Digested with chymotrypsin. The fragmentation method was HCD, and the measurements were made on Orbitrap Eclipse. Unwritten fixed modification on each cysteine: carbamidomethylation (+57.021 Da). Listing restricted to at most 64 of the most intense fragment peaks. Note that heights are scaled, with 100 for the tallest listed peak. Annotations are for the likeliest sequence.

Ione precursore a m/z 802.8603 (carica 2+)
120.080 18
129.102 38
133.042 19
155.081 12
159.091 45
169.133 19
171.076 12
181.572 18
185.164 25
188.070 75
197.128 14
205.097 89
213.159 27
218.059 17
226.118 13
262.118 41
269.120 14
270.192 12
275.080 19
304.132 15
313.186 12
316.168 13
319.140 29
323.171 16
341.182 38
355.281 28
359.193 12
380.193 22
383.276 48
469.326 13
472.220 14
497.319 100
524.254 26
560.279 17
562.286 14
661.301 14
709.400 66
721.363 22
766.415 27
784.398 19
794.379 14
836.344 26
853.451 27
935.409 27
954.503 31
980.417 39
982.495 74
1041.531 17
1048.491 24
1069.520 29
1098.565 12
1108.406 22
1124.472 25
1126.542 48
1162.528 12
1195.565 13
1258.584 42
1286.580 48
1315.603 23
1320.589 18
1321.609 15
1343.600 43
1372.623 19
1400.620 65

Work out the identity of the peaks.
- y1 +W, 205.097
- y2 +G, 262.118
- y3 +G, 319.140
- y11, 1108.406
- b2 +RL, 270.192
- b3 +I, 383.276
- b4 +N, 497.319
- b6 +PD, 709.400
- b7 +G, 766.415
- b8 +S, 853.451
- b9 +E, 982.495
- b10 +S, 1069.520
- b11 +G, 1126.542
- b12 +C, 1286.580
- b13 +G, 1343.600
- b14 +G, 1400.620
- a3, 355.281
- a4, 469.326
- a9, 954.503
- a10, 1041.531
- a12, 1258.584
- a13, 1315.603
- a14, 1372.623
- int GC, 218.059
- int GCG, 275.080
- Imm-C(cam), 133.042
- Imm-W, 159.091

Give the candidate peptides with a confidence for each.
RLINPDGSESGCGGW (99%)

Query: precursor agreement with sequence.
m/z (calc) = 802.8597; error = +0.7 ppm.